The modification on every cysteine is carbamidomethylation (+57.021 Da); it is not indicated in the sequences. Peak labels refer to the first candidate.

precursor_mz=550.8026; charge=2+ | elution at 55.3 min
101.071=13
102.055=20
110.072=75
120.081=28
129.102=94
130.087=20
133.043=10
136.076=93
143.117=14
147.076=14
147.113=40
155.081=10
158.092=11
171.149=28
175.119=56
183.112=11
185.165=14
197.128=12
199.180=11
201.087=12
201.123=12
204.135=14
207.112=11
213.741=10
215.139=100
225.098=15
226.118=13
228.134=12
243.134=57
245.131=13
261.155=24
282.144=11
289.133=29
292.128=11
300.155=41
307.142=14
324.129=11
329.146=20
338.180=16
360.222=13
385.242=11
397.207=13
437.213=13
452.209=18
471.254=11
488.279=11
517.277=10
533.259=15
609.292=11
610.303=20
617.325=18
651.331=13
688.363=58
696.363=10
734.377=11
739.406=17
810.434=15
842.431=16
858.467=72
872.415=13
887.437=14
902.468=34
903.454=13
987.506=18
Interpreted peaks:
147.113 y_1 +K
261.155 y_2 +N
360.222 y_3 +V
488.279 y_4 +Q
617.325 y_5 +E
688.363 y_6 +A
858.467 y_8 +GI
987.506 y_9 +E
243.134 b_2 +LE
300.155 b_3 +G
129.102 y_1-H2O
130.087 y_1-NH3
471.254 y_4-NH3
282.144 b_3-H2O
215.139 a_2
329.146 int AEQ
101.071 imm(Q)
102.055 imm(E)
Peptide call: LEGIAEQVNK (confident, 99%)
Formula: C47H81N13O17; Calculated mass: 1099.5873 Da; Explained intensity: 43%; Bonds covered: 9 of 9; Source protein: T-complex protein 11-like protein 1 (DPMN_109242, A0A9D4QLZ1); Position in protein: 389-398

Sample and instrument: In terms of species, the sample is from Dreissena rostriformis bugensis. Experimental condition: material: digestive gland. Protease for the digest: trypsin. Instrument: Q Exactive HF-X.